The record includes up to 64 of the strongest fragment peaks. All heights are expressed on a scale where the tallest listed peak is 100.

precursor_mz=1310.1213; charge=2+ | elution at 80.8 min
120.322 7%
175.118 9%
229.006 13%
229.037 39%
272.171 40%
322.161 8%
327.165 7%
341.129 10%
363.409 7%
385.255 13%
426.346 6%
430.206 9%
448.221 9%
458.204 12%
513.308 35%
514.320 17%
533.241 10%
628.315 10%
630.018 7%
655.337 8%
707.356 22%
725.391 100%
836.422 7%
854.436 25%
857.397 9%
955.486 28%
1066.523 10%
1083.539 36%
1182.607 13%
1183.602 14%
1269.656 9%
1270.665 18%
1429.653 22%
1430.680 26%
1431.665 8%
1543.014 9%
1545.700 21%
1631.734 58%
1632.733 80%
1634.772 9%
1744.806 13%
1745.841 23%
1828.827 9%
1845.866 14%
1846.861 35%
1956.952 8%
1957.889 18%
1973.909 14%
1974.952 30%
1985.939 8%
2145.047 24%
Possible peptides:
  AMSSVGIQTISDC(cam)SVQTEPDQLPR (prob. 0.99)
Calculated monoisotopic mass: 2618.2316 Da | Mass error: -1.4 ppm | Species: Homo sapiens | Stretches of unproven order: A1-G6, S11-D12, P19-D20
Peaks accounted for: 175.118 is y1; 272.171 is y2; 385.255 is y3; 458.204 is b5-18; 513.308 is y4; 533.241 is b6; 628.315 is b7-18; 725.391 is y6; 836.422 is y7-18; 854.436 is y7; 955.486 is y8; 1066.523 is y9-17; 1083.539 is y9; 1182.607 is y10; 1183.602 is y10 isotope; 1269.656 is y11; 1429.653 is y12; 1631.734 is y14; 1632.733 is y14 isotope; 1744.806 is y15; 1828.827 is y16-17; 1845.866 is y16; 1973.909 is y17

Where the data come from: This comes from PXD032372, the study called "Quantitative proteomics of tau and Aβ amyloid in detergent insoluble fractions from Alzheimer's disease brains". Sampled organism(s): Homo sapiens. Sample details: material: frontal cortex; clinical group: Alzheimer's disease. Cleaved with trypsin. Note that the data were acquired on Orbitrap Eclipse with HCD fragmentation.